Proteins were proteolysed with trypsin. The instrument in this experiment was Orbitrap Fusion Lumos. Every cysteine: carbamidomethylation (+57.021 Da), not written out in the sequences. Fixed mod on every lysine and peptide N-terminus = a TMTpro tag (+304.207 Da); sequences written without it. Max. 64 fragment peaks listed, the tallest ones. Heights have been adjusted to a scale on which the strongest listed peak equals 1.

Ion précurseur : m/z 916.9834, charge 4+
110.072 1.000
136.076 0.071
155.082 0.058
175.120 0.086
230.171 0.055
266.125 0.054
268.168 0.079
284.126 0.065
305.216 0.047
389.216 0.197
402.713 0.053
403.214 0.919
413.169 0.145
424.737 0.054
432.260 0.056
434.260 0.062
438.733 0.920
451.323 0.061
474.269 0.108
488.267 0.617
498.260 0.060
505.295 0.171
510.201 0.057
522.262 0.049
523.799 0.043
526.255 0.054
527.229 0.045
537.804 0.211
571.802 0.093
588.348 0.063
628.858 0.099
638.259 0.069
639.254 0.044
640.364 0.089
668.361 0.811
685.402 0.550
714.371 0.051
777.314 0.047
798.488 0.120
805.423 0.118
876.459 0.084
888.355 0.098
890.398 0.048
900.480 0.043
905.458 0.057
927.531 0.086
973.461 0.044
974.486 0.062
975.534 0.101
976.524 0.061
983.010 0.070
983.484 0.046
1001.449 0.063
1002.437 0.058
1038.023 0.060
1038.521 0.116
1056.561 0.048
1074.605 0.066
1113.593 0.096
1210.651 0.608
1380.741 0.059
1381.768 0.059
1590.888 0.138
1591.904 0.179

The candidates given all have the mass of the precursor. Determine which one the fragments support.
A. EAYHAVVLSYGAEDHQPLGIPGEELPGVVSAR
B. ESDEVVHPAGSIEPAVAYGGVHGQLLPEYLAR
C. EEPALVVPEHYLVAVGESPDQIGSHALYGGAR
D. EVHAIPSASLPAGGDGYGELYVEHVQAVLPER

It is A, EAYHAVVLSYGAEDHQPLGIPGEELPGVVSAR.

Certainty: 99%
Fragment annotation: {"y(1) +R": 175.120, "y(4) +VSA": 432.260, "y(6) +GV": 588.348, "y(7) +P": 685.402, "y(8) +L": 798.488, "y(9) +E": 927.531, "y(10) +E": 1056.561, "y(11) +G": 1113.593, "y(12) +P": 1210.651, "y(14) +GI": 1380.741, "y(16) +PL": 1590.888, "b(1) +E": 434.260, "b(2) +A": 505.295, "b(3) +Y": 668.361, "b(4) +H": 805.423, "b(4)^2": 403.214, "b(5) +A": 876.459, "b(5)^2": 438.733, "b(6) +V": 975.534, "b(6)^2": 488.267, "b(7) +V": 1074.605, "b(7)^2": 537.804, "b(14)^2": 905.458, "b(16)^2 +HQ": 1038.023, "b(9)-H2O^2": 628.858, "a(3)": 640.364, "int. PG": 155.082, "int. HQ": 266.125, "int. PLG": 268.168, "int. PGE": 284.126, "int. PGEE": 413.169, "int. EDHQ": 510.201, "int. PGEEL": 526.255, "imm(H)": 110.072, "imm(Y)": 136.076, "intact tag": 305.216, "b(16)^2 M+1": 1038.521, "y(16) M+1": 1591.904}